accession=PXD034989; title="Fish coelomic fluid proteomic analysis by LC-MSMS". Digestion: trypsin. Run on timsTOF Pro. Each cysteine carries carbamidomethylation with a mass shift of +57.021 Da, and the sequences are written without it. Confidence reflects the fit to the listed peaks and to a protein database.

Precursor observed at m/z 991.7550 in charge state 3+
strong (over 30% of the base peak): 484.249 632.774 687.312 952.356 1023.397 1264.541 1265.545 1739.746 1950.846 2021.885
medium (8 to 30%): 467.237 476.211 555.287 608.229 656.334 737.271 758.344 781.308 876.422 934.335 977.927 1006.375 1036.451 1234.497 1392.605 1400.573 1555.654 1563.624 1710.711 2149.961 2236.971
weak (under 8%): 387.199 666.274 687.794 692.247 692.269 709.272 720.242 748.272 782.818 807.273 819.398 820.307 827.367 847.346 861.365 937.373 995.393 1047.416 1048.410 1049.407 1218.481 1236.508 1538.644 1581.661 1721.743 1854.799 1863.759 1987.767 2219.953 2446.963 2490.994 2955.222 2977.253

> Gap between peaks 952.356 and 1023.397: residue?
gap=71.041; residue=alanine (A); residue mass=71.037

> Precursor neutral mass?
Neutral mass: 2972.243 Da; formula: (m/z − 1.00728) × 3.

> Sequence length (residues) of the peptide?
Residue count: 25.

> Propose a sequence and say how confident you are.
WNCFESQAPNPSYQPMCGYTAPPDR
ID confidence: 99%
Next best: none

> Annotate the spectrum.
484.249 y4+ | 1739.746 y15+ | 1950.846 y17+ | 1265.545 y11+ isotope | 1264.541 y11+ | 632.774 y11++ | 2021.885 y18+ | 1023.397 b8+ | 687.312 PNPSYQ internal | 952.356 b7+ | 737.271 b5+ | 1392.605 y12+ | 656.334 y6+ | 1234.497 b10+ | 876.422 y8+ | 1036.451 y9+ | 1400.573 b12-H2O+ | 1555.654 y13+ | 555.287 y5+ | 2236.971 y20+ | 476.211 PSYQ internal | 1563.624 b13-H2O+ | 608.229 b4+ | 1006.375 b8-NH3+ | 2149.961 y19+ | 387.199 y3+ | 1721.743 y15-H2O+ | 2219.953 y20-NH3+ | 720.242 b5-NH3+ | 1538.644 y13-NH3+ | 819.398 y7+ | 861.365 y15-H2O++ | 687.794 y12-H2O++ | 709.272 a5+ | 807.273 b6-NH3+